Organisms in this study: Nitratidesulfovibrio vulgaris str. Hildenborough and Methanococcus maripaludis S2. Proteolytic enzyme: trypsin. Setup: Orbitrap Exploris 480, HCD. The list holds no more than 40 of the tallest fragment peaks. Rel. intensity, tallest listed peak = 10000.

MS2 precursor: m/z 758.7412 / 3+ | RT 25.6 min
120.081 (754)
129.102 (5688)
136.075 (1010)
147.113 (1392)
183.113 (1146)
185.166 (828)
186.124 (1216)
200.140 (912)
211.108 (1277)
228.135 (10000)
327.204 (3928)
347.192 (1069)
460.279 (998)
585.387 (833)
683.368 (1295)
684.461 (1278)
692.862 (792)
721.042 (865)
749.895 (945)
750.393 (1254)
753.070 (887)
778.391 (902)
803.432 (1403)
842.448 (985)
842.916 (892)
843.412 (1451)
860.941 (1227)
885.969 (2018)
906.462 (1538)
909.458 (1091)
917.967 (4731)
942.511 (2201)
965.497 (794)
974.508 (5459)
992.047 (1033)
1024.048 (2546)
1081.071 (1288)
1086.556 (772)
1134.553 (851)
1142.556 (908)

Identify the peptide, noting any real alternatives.
#1 LNVLNDGGKTKDIGM(+15.99)LELAEK	high, 99%

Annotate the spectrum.
147.113 → y1 +K
347.192 → y3 +AE
460.279 → y4 +L
906.462 → y8
803.432 → y15 2+
860.941 → y16 2+ +D
917.967 → y17 2+ +N
974.508 → y18 2+ +L
1024.048 → y19 2+ +V
1081.071 → y20 2+ +N
721.042 → y20 3+
228.135 → b2 +LN
327.204 → b3 +V
129.102 → y1-H2O
885.969 → y17-CH4SO 2+
909.458 → y17-NH3 2+
942.511 → y18-CH4SO 2+
965.497 → y18-H2O 2+
992.047 → y19-CH4SO 2+
211.108 → b2-NH3
778.391 → b15-NH3 2+
200.140 → a2
753.070 → precursor-NH3 3+
186.124 → GK internal